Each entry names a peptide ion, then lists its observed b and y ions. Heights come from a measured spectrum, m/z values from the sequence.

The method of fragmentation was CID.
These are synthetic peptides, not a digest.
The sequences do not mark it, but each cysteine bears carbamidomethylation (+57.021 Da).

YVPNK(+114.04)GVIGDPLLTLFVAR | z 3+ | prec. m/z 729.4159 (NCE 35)
246.1561	2	y2
263.1390	6	b2
345.2245	3	y3
466.8000	12	y8(2+)
492.2929	20	y4
493.2769	7	b8(2+)
515.3264	24	y9(2+)
521.7877	3	b9(2+)
572.8398	2	y10(2+)
579.3011	10	b10(2+)
601.3506	4	y11(2+)
605.3770	9	y5
627.8275	2	b11(2+)
657.8926	7	y12(2+)
684.3695	8	b12(2+)
706.4246	22	y6
707.4268	12	y13(2+)
716.3726	4	b5
740.9116	3	b13(2+)
773.3940	2	b6
791.4354	3	b14(2+)
819.5087	10	y7
847.9774	10	b15(2+)
857.0065	1	y15(2+)
872.4625	6	b7
914.0280	3	y16(2+)
921.5117	5	b16(2+)
932.5928	2	y8
962.5544	100	y17(2+)
971.0458	3	b17(2+)
985.5466	4	b8
1006.5644	6	b18(2+)
1012.0886	1	y18(2+)
1029.6455	12	y9
1042.5680	1	b9
1144.6725	2	y10
1157.5950	5	b10
1201.6940	4	y11

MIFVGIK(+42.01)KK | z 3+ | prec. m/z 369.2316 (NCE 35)
245.1318	9	b2
357.7473	2	y6(2+)
431.2815	100	y7(2+)
487.8235	70	y8(2+)
615.4188	3	y5

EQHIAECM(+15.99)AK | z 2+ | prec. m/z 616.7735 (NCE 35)
258.1085	2	b2
365.1853	2	y3
395.1674	20	b3
488.2230	64	y8(2+)
508.2514	20	b4
525.2159	20	y4
543.7208	20	b9(2+)
552.2523	12	y9(2+)
579.2885	9	b5
654.2585	20	y5
708.3311	6	b6
725.2957	100	y6
838.3798	25	y7
975.4387	19	y8
1015.3972	2	b8
1086.4343	7	b9

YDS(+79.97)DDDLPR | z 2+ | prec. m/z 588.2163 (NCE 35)
175.1190	11	y1
250.6450	17	y4(2+)
272.1717	100	y2
279.0975	48	b2
365.6719	1	y6(2+)
385.2558	61	y3
446.0959	22	b3
500.2827	30	y4
506.6846	7	y8(2+)
561.1229	24	b4
615.3097	28	y5
676.1498	15	b5
730.3366	24	y6
791.1768	28	b6
897.3350	46	y7
904.2608	16	b7
1001.3135	5	b8
1012.3619	13	y8

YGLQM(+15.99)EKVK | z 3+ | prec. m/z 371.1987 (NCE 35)
147.1128	6	y1
221.0921	6	b2
325.6807	2	y5(2+)
389.7100	6	y6(2+)
433.7075	1	b7(2+)
446.2520	27	y7(2+)
462.2347	1	b4
474.7628	100	y8(2+)
483.2417	2	b8(2+)

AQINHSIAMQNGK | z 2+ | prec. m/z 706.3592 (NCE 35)
200.1030	3	b2
204.1343	2	y2
313.1870	7	b3
318.1772	13	y3
382.7061	1	b7(2+)
427.2299	4	b4
446.2358	9	y4
483.7449	1	b9(2+)
493.2478	7	y9(2+)
547.7742	4	b10(2+)
550.2693	18	y10(2+)
564.2889	34	b5
577.2762	40	y5
604.7957	5	b11(2+)
606.8113	43	y11(2+)
633.3064	11	b12(2+)
648.3134	100	y6
651.3209	24	b6
670.8406	14	y12(2+)
761.3975	29	y7
764.4050	65	b7
835.4421	43	b8
848.4294	90	y8
966.4825	40	b9
985.4884	47	y9
1094.5411	32	b10
1099.5312	41	y10
1208.5841	17	b11
1212.6154	24	y11
1265.6056	12	b12

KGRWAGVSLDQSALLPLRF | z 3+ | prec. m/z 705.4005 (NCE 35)
266.6657	3	y4(2+)
300.1743	2	b5(2+)
322.1874	3	y2
323.2078	1	y5(2+)
328.6850	4	b6(2+)
342.2248	2	b3
378.2192	5	b7(2+)
415.2683	2	y7(2+)
421.7352	6	b8(2+)
435.2714	2	y3
458.7844	3	y8(2+)
478.2773	7	b9(2+)
522.8137	8	y9(2+)
528.3041	6	b4
532.3242	88	y4
535.7907	53	b10(2+)
580.3271	24	y10(2+)
599.3412	21	b5
643.3360	26	b12(2+)
645.4083	45	y5
656.3627	20	b6
678.8546	29	b13(2+)
680.3852	6	y12(2+)
735.3966	50	b14(2+)
755.4311	19	b7
758.4923	41	y6
791.9387	100	b15(2+)
793.9487	4	y15(2+)
829.5294	44	y7
840.4650	3	b16(2+)
842.4631	3	b8
886.9883	2	y16(2+)
897.0071	8	b17(2+)
916.5615	29	y8
955.5472	6	b9
965.0389	3	y17(2+)
975.0576	3	b18(2+)
993.5496	15	y18(2+)
1044.6200	16	y9
1070.5741	8	b10
1159.6470	6	y10
1198.6327	1	b11
1359.7631	1	y12

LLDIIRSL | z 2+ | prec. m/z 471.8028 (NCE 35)
219.1339	6	y2
227.1754	33	b2
244.6632	9	y4(2+)
342.2024	20	b3
358.7187	2	y6(2+)
362.7394	1	b6(2+)
375.2350	15	y3
406.2554	7	b7(2+)
415.2607	6	y7(2+)
455.2864	19	b4
488.3191	38	y4
568.3705	6	b5
601.4032	16	y5
716.4301	100	y6
724.4716	8	b6
811.5036	4	b7
829.5142	4	y7

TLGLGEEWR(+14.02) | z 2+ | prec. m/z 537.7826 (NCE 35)
189.1346	3	y1
215.1390	19	b2
272.1605	17	b3
375.2139	6	y2
385.2445	15	b4
402.2060	1	y6(2+)
430.7167	14	y7(2+)
442.2660	3	b5
487.2587	5	y8(2+)
504.2565	8	y3
571.3086	2	b6
633.2991	9	y4
690.3206	66	y5
700.3512	3	b7
803.4046	8	y6
860.4261	100	y7
886.4305	3	b8

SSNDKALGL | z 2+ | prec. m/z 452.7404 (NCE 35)
132.1019	5	y1
175.0713	16	b2
189.1234	52	y2
289.1143	1	b3
302.2074	13	y3
358.6823	1	b7(2+)
365.7083	19	y7(2+)
373.2445	10	y4
387.1931	6	b8(2+)
404.1412	8	b4
409.2243	10	y8(2+)
501.3395	13	y5
532.2361	6	b5
603.2733	17	b6
616.3665	23	y6
716.3574	100	b7
730.4094	68	y7
773.3788	37	b8
817.4414	2	y8

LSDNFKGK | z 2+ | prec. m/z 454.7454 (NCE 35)
147.1128	5	y1
201.1234	26	b2
204.1343	19	y2
297.1739	5	y5(2+)
316.1503	9	b3
332.2292	10	y3
353.1819	1	b6(2+)
354.6874	33	y6(2+)
381.6927	2	b7(2+)
398.2034	100	y7(2+)
430.1932	9	b4
479.2976	15	y4
577.2617	11	b5
593.3406	37	y5
705.3566	5	b6
708.3675	90	y6
762.3781	7	b7
795.3995	62	y7

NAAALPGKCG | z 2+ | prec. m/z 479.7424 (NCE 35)
186.0873	12	b2
236.0699	4	y2
257.1244	16	b3
328.1616	24	b4
387.2024	1	y8(2+)
421.1864	4	y4
422.7209	3	y9(2+)
441.2456	60	b5
442.2263	24	b9(2+)
518.2391	100	y5
538.2984	2	b6
631.3232	30	y6
702.3604	28	y7
723.4148	5	b8
773.3975	16	y8

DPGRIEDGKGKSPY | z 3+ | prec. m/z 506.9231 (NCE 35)
368.7030	100	y7(2+)
426.2096	15	b4
551.2824	15	y5
668.3362	30	b6
669.3441	10	b13(2+)
783.3632	25	b7

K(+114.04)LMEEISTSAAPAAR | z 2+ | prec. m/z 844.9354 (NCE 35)
317.1932	2	y3
356.2292	19	b2
372.7036	2	y8(2+)
414.2459	100	y4
416.2196	1	y9(2+)
472.7616	1	y10(2+)
485.2831	39	y5
487.2697	26	b3
523.7630	1	b8(2+)
537.2829	1	y11(2+)
556.3202	26	y6
567.2790	1	b9(2+)
601.8042	2	y12(2+)
616.3123	18	b4
638.3161	1	b11(2+)
643.3522	48	y7
667.3245	1	y13(2+)
722.3610	3	b13(2+)
723.8665	3	y14(2+)
744.3999	39	y8
745.3549	36	b5
757.8796	2	b14(2+)
831.4319	88	y9
858.4390	40	b6
944.5160	44	y10
945.4710	29	b7
1046.5187	19	b8
1073.5586	40	y11
1133.5507	16	b9
1202.6012	46	y12
1204.5878	28	b10
1275.6249	94	b11
1333.6416	63	y13
1372.6777	2	b12
1443.7148	3	b13
1446.7257	4	y14
1514.7520	7	b14